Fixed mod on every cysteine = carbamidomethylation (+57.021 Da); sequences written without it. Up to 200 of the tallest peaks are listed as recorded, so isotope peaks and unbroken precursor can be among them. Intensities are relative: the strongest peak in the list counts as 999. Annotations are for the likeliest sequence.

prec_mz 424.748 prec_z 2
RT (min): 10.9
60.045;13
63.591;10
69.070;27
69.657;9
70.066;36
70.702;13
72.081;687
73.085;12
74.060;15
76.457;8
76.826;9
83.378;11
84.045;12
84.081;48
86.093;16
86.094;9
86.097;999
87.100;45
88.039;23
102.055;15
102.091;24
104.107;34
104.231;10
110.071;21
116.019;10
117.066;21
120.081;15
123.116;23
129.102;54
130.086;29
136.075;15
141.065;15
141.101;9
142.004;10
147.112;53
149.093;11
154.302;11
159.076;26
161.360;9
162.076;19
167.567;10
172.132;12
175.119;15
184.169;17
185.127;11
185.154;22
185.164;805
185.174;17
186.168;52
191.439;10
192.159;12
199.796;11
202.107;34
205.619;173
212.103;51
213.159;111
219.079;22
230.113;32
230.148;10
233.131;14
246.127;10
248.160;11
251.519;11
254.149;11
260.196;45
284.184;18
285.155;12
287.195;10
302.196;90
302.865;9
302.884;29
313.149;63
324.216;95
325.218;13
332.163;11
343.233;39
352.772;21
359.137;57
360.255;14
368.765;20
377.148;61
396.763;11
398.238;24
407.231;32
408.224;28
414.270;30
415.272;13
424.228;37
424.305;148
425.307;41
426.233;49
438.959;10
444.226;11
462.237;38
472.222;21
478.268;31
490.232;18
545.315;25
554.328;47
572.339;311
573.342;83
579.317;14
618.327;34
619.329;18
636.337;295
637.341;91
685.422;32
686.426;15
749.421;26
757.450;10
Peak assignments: 147.112 -> y1; 260.196 -> y2; 407.231 -> y3; 478.268 -> y4; 579.317 -> y5; 636.337 -> y6; 749.421 -> y7; 213.159 -> b2; 129.102 -> y1-H2O; 130.086 -> y1-NH3; 343.233 -> y3-CH4SO; 414.270 -> y4-CH4SO; 572.339 -> y6-CH4SO; 618.327 -> y6-H2O; 685.422 -> y7-CH4SO; 185.164 -> a2; 141.065 -> int GT-H2O; 159.076 -> int GT; 212.103 -> int GTA-H2O; 219.079 -> int AM[+15.9949]; 230.113 -> int GTA; 332.163 -> int AM[+15.9949]I; 377.148 -> int GTAM[+15.9949]; 72.081 -> Imm-V; 74.060 -> Imm-T; 84.081 -> Imm-K-NH3; 86.097 -> Imm-L/I; 73.085 -> Imm-V iso1; 87.100 -> Imm-L/I iso1; 186.168 -> a2 iso1; 415.272 -> y4-CH4SO iso1; 573.342 -> y6-CH4SO iso1; 619.329 -> y6-H2O iso1; 637.341 -> y6 iso1; 686.426 -> y7-CH4SO iso1
Assignment: VIGTAM[+15.9949]IK - very high, 99%
PTMs: oxidation on M6
Chemical formula: C37H69N9O11S
Monoisotopic mass: 847.4837 Da
Backbone bonds with an ion: 7 of 7
From protein: Small ribosomal subunit protein uS17m (Mrps17, Q9CQE3)
Location: 17-24
Taxon: Mus musculus
Measured neutral mass: 847.481 Da
Order not fixed by the main ion series: none

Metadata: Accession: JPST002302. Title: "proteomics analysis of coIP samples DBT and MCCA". Sampled organism(s): Mus musculus. Sample details: genotype: wild type; treatment: IgG control pull-down. Enzymatic digestion was performed using trypsin. Measured on Q Exactive (HCD).